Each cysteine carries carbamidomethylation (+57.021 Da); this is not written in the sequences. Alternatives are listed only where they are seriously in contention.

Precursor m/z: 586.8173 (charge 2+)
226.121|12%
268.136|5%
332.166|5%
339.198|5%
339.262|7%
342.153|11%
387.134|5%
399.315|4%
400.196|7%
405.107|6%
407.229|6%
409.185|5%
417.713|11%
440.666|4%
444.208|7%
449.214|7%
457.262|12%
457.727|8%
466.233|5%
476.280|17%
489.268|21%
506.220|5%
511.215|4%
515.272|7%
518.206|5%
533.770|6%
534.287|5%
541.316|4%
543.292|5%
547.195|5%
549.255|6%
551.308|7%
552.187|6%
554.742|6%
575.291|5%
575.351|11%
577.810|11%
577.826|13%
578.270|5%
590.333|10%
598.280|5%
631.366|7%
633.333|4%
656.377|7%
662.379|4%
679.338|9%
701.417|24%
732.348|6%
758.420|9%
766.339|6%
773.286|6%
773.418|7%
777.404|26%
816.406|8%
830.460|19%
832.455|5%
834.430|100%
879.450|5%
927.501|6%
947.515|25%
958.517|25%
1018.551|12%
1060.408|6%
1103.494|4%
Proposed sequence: [+26.0157]-AGALGDSVSITR
Reliability: 85%
Modified residues: an acetaldehyde adduct on the N-terminus; Calculated monoisotopic mass: 1171.6197 Da; Precursor mass error: +0.3 ppm; Intensity explained: 41%; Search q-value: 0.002; From protein: Large ribosomal subunit protein eL22y (RPL22C, Q9FE58); Location: 50-61; Protein's organism: Arabidopsis thaliana
Assignments:
y8: 834.43
y7: 777.40
y9: 947.52
y4: 476.28
b3: 226.12
y10: 1018.55
precursor-H2O++: 577.81
y8++: 417.71
y5: 575.35
b8-H2O: 679.34
y8-H2O: 816.41
b7: 598.28
b4: 339.20
b10-H2O: 879.45
y6: 662.38

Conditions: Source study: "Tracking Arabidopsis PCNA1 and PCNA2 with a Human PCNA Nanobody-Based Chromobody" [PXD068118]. In terms of species, the sample is from Arabidopsis thaliana. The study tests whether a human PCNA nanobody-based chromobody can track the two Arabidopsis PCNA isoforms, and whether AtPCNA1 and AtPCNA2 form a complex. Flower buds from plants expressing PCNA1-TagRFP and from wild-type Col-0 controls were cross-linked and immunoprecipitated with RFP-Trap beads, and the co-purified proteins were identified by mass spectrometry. The sample: material: flower buds; genotype: pPCNA1-PCNA1-TagRFP expressing; treatment: pull-down with RFP-Trap; extract: formaldehyde cross-linked RFP-Trap immunoprecipitate. Enzyme: trypsin. Source instrument: timsTOF Pro 2.